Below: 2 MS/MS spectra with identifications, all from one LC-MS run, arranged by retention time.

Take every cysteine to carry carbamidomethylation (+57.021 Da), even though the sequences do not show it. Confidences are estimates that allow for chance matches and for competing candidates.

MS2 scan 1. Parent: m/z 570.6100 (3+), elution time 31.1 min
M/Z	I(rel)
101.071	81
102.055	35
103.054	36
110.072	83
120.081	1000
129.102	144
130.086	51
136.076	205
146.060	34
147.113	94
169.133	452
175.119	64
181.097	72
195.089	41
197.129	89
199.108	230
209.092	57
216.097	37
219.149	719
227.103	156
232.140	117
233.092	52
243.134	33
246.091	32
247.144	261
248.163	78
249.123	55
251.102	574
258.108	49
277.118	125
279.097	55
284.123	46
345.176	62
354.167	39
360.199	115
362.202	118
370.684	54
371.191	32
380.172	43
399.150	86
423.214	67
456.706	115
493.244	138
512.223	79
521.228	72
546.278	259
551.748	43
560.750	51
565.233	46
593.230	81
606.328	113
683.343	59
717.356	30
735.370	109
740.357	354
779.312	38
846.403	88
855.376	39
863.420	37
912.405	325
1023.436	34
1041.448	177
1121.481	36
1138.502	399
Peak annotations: 101.071 imm(Q) | 102.055 imm(E) | 110.072 imm(H) | 120.081 imm(F) | 169.133 int PV-CO | 175.119 y1 | 195.089 int GH | 197.129 int PV | 199.108 int EP-CO | 209.092 int EP-H2O | 219.149 a2 | 227.103 int EP | 232.140 y2 | 247.144 b2 | 249.123 int FE-CO | 277.118 int FE | 284.123 int PEG | 360.199 y3 | 370.684 y6^2+ | 399.150 int PEGD | 456.706 y8^2+ | 512.223 y9-H2O^2+ | 521.228 y9^2+ | 546.278 y4 | 560.750 y10-H2O^2+ | 593.230 int PEGDGH | 683.343 y5 | 740.357 y6 | 912.405 y8 | 1023.436 y9-H2O | 1041.448 y9 | 1121.481 y10-NH3 | 1138.502 y10
Top candidate: VFEPVPEGDGHWQGR
Conf.: 90%
Lower-ranked matches: none found
Modifications: none | Calculated mass: 1708.7958 Da | Intensity explained: 70% | Order taken from the database: V1-F2, E3-V5, G8-D9

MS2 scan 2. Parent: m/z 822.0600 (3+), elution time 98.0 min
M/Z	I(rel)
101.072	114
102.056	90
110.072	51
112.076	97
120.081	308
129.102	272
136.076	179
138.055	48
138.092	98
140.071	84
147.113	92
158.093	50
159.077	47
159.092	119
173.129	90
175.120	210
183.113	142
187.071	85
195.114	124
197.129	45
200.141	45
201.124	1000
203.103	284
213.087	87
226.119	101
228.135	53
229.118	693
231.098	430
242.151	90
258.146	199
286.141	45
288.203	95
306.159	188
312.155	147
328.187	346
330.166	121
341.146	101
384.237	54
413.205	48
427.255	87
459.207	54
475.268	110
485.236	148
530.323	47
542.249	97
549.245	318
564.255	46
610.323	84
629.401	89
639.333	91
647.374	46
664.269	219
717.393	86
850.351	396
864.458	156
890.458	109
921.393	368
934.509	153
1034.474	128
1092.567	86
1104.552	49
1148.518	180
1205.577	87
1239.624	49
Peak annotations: 102.056 imm(E) | 158.093 y1-NH3 | 159.092 imm(W) | 175.120 y1 | 200.141 int NL-CO | 201.124 a2 | 203.103 int TE-CO | 213.087 int TE-H2O | 228.135 int NL | 229.118 b2 | 231.098 int TE | 306.159 y2 | 312.155 int VTE-H2O | 328.187 b3 | 330.166 int VTE | 427.255 b4 | 459.207 int EVTE | 549.245 y4 | 639.333 b6-H2O | 664.269 y5 | 850.351 y6 | 921.393 y7 | 1034.474 y8 | 1148.518 y9
Top candidate: DLVVTEVTEETVNLAWDNEMR via the M+1 peak
Conf.: 90%
Lower-ranked matches: none found
Modifications: none | Calculated mass: 2462.1635 Da | Intensity explained: 58% | Order taken from the database: D1-L2, T5-V12, N18-E19

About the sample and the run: The sample originates from Homo sapiens. Proteome profiling of primary human endothelial cells and fibroblasts activated with interleukin 1-beta, fractionated into secreted, cytoplasmic and nuclear proteins, to define cell type-specific inflammatory signatures. This dataset holds the secreted proteins (supernatant) of stimulated dermal fibroblasts, three biological replicates each injected twice. Supernatant proteins of IL-1beta-stimulated fibroblasts digested for bottom-up data-dependent LC-MS/MS on a Q Exactive Orbitrap; MaxQuant label-free quantification. Proteins were digested with trypsin. The method of fragmentation was HCD.